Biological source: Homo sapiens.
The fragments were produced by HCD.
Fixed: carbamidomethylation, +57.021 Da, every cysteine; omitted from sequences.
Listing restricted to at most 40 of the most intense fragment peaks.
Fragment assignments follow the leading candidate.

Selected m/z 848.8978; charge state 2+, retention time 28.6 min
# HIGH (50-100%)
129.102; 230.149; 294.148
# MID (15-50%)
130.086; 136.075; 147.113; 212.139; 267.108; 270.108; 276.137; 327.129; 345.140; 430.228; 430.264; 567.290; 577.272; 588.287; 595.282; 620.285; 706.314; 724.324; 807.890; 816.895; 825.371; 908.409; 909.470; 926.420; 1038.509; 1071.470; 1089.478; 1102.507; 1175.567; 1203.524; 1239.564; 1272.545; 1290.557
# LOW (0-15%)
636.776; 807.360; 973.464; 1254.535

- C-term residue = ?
  Residue: lysine (K).

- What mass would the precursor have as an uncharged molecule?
  The calculation (m/z − 1.00728) × 2 returns 1695.781 Da.

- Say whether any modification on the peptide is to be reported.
  Yep: oxidation on M14.

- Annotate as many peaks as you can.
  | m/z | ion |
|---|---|
| 147.113 | y1 |
| 294.148 | y2 |
| 973.464 | y8 |
| 1102.507 | y9 |
| 1239.564 | y10 |
| 620.285 | y10²⁺ |
| 345.140 | b4 |
| 595.282 | b6 |
| 724.324 | b7 |
| 825.371 | b8 |
| 926.420 | b9 |
| 1089.478 | b10 |
| 1203.524 | b11 |
| 1290.557 | b12 |
| 129.102 | y1-H2O |
| 130.086 | y1-NH3 |
| 230.149 | y2-CH4SO |
| 276.137 | y2-H2O |
| 430.264 | y4-CH4SO |
| 909.470 | y8-CH4SO |
| 1038.509 | y9-CH4SO |
| 1175.567 | y10-CH4SO |
| 588.287 | y10-CH4SO²⁺ |
| 270.108 | b3-H2O |
| 327.129 | b4-H2O |
| 577.272 | b6-H2O |
| 706.314 | b7-H2O |
| 807.360 | b8-H2O |
| 908.409 | b9-H2O |
| 1071.470 | b10-H2O |
| 1272.545 | b12-H2O |
| 636.776 | b12-H2O²⁺ |
| 567.290 | a6 |
| 816.895 | precursor-CH4SO²⁺ |
| 267.108 | int HE |
| 136.075 | imm. Y |

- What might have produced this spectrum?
  ESAGIHETTYNSIM[+15.9949]K
Reliability: 99%